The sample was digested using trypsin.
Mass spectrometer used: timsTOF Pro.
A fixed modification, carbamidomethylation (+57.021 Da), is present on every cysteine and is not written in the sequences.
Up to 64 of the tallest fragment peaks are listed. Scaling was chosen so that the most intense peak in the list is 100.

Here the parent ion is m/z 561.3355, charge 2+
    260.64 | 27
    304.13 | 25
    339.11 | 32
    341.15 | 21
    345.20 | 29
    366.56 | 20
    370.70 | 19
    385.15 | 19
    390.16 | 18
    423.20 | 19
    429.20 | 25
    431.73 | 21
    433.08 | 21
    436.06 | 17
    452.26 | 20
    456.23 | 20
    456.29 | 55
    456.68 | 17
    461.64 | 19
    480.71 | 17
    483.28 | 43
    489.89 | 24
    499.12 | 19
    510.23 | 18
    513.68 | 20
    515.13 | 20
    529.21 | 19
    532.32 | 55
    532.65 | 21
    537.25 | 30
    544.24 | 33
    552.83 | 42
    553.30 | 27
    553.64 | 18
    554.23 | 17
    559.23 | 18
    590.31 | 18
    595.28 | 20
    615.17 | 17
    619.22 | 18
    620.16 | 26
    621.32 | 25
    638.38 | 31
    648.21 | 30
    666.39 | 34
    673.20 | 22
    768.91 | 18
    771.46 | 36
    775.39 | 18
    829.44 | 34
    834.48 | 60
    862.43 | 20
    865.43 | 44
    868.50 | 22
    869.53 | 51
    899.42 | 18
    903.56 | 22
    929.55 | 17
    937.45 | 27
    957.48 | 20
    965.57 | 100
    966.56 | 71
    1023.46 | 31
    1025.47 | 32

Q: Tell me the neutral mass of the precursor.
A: A neutral mass of 1120.656 Da follows from (m/z − 1.00728) × 2.

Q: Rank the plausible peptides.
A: {"RPPTTLPALR": 0.95}

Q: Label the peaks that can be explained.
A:
452.26,b4
456.29,y4
483.28,y9(2+)
552.83,prec-NH3(2+)
553.30,b5
666.39,b6
771.46,y7
834.48,b8
929.55,b9-H2O
965.57,y9

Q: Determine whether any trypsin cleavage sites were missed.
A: Zero.

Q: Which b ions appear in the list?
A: b4, b5, b6 and b8.

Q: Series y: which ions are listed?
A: y4, y7 and y9.

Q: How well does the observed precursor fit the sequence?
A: By calculation the m/z is 561.3431, which means an error of -13.6 ppm.